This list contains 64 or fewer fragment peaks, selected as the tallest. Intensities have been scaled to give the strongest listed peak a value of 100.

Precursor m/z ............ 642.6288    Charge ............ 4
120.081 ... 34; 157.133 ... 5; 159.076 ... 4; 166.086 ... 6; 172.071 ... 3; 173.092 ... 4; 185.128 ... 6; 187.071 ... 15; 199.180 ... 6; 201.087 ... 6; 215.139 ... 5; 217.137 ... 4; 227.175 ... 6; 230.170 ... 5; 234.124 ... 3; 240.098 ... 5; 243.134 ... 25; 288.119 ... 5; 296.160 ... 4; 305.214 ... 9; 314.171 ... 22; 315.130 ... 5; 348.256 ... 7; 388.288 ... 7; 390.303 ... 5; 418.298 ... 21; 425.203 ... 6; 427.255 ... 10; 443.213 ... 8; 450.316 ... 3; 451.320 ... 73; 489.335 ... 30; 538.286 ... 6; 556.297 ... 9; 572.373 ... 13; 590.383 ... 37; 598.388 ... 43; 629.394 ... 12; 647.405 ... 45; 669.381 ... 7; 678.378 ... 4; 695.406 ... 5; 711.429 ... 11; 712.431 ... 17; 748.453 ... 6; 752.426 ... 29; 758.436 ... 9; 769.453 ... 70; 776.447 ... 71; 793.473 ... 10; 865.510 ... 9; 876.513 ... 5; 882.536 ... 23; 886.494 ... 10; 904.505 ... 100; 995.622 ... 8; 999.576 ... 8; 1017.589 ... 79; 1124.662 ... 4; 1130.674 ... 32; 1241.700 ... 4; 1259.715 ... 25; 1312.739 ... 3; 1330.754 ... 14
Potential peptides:
* [+304.2071]-IATGEQLLEALELLGNFK[+304.2071]	0.99
Modified residues: a TMTpro tag on the N-terminus and a TMTpro tag on K18
Molecular formula: C105[13C]14H197N23[15N]4O34
Monoisotopic mass: 2566.4867 Da
Precursor error: -0.2 ppm
Matched intensity: 92%
Cleavages seen: 17 of 17
Protein's organism: Rattus norvegicus
Order taken from the database: none
Peak assignments:
- 120.081: imm F
- 157.133: internal AL-CO
- 159.076: internal TG
- 172.071: internal GN
- 173.092: internal AT
- 185.128: internal AL
- 187.071: internal GE
- 199.180: internal LL-CO
- 201.087: internal EA
- 215.139: internal LE-CO
- 227.175: internal LL
- 243.134: internal LE
- 288.119: internal TGE
- 296.160: internal LEA-H2O
- 305.214: cleaved tag
- 314.171: internal LEA
- 315.130: internal GEQ
- 390.303: a1
- 418.298: b1
- 427.255: internal LLEA
- 443.213: internal EALE
- 451.320: y1
- 489.335: b2
- 572.373: b3-H2O
- 590.383: b3
- 598.388: y2
- 629.394: b4-H2O
- 647.405: b4
- 695.406: y3-NH3
- 712.431: y3
- 748.453: a5
- 752.426: y4-NH3
- 758.436: b5-H2O
- 769.453: y4
- 776.447: b5
- 865.510: y5-NH3
- 876.513: a6
- 882.536: y5
- 886.494: b6-H2O
- 904.505: b6
- 995.622: y6
- 999.576: b7-H2O
- 1017.589: b7
- 1124.662: y7
- 1130.674: b8
- 1241.700: b9-H2O
- 1259.715: b9
- 1312.739: b10-H2O
- 1330.754: b10

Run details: The specimen is from Rattus norvegicus. Sample conditions: material: hippocampus; time: young adult (8 weeks old at start); tmt mix: ethanol gavage and water gavage rats; fraction: 17. Digestion was done with trypsin. Mass spectrometer used: Q Exactive HF.